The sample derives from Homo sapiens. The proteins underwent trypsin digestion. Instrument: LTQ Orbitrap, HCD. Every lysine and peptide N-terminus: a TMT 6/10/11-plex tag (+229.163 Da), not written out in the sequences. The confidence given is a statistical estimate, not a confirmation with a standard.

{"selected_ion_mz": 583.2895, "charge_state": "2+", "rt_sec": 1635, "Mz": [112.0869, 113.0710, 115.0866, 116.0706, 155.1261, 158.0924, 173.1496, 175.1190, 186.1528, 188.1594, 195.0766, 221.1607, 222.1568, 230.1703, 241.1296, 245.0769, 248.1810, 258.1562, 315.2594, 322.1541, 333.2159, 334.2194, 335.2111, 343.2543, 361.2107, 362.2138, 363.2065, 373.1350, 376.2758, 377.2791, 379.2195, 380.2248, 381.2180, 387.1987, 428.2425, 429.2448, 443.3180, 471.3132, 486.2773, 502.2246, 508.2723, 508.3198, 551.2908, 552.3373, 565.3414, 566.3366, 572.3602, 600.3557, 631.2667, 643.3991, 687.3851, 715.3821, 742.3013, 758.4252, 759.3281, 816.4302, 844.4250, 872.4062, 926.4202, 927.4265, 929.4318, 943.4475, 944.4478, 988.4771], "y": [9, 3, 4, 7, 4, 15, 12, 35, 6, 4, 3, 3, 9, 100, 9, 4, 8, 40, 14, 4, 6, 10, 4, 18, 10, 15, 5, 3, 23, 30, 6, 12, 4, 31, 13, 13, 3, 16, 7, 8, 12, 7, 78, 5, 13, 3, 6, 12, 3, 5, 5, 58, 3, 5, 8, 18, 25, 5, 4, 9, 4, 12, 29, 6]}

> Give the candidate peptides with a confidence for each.
LQEDEM[+15.9949]R
Assignment confidence: secure
Other contenders: none in contention

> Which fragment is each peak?
175.1190: y1, 322.1541: y2, 343.2543: b1, 471.3132: b2, 600.3557: b3, 715.3821: b4, 844.4250: b5, 158.0924: y1-NH3, 258.1562: y2-CH4SO, 387.1987: y3-CH4SO, 502.2246: y4-CH4SO, 631.2667: y5-CH4SO, 759.3281: y6-CH4SO, 315.2594: a1, 443.3180: a2, 572.3602: a3, 687.3851: a4, 816.4302: a5, 551.2908: p-CH4SO++, 373.1350: QED internal, 112.0869: imm R-NH3, 230.1703: intact tag